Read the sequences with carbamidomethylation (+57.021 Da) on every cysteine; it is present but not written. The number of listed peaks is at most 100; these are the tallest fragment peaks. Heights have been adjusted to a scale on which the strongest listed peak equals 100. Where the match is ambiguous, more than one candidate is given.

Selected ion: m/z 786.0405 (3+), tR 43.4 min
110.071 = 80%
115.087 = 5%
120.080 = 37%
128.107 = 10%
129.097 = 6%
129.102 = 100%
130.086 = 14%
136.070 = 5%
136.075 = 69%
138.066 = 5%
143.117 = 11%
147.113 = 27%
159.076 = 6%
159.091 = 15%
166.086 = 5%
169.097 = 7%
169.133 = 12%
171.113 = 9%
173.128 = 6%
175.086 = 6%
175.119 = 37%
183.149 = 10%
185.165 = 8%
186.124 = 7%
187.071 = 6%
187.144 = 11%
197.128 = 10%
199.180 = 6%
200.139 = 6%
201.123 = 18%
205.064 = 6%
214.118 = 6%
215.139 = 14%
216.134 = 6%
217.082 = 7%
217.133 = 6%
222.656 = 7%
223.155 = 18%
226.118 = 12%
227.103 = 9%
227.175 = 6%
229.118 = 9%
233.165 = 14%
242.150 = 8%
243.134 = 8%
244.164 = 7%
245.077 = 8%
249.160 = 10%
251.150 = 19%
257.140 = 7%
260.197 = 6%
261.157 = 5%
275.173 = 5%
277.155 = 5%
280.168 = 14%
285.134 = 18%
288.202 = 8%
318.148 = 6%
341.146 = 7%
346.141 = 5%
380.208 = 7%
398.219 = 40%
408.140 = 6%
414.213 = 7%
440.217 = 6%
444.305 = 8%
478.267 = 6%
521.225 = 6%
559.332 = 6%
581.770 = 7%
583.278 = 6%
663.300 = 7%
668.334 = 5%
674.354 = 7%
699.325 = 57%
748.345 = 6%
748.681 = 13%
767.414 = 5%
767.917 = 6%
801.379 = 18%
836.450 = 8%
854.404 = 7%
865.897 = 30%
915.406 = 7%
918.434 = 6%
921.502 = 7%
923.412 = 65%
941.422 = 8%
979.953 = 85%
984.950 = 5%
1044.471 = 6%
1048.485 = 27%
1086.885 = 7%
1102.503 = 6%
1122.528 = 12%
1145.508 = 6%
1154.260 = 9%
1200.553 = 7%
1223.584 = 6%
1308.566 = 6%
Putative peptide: IFHLDEYLYTEEEDDLRR 0.99
Modifications: none; Theoretical neutral mass: 2355.1019 Da; Intensity explained: 60%; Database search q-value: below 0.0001; Order taken from the database: T10-E13, L16-R17
Assignments: 110.07 [imm. H], 120.08 [imm. F], 136.08 [imm. Y], 175.12 [y1+], 201.12 [int LD-CO], 217.08 [int DE-CO], 222.66 [y3++], 223.16 [int HL-CO], 229.12 [int LD], 233.17 [a2+], 245.08 [int DE], 249.16 [int YL-CO], 251.15 [int HL], 257.14 [int FH-CO], 261.16 [b2+], 277.16 [int YL], 280.17 [y4++], 285.13 [int FH], 380.21 [b3-H2O+], 398.22 [b3+], 408.14 [int DEY], 440.22 [int YLY], 444.31 [y3+], 521.23 [int LDEY], 559.33 [y4+], 581.77 [y9++], 663.30 [y10++], 674.35 [y5+], 699.33 [y16+++], 748.35 [y17+++], 748.68 [y17+++ isotope], 801.38 [y12++], 865.90 [y13++], 915.41 [y7-NH3+], 918.43 [b7+], 923.41 [y14++], 979.95 [y15++], 1044.47 [y8-NH3+], 1048.49 [y16++], 1145.51 [y9-NH3+], 1308.57 [y10-NH3+]

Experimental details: Taxonomy: Prevotella intermedia ATCC 25611 = DSM 20706. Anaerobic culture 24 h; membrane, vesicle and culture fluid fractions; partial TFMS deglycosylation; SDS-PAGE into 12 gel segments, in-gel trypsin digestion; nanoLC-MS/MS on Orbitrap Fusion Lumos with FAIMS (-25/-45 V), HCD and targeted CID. Recorded for this sample: strain: ATCC 25611; medium: brain-heart infusion and tryptic soy broth with hemin, vitamin K and cysteine; time: 24 h growth. Enzymatic digestion was performed using trypsin. Instrument used: Orbitrap Fusion Lumos.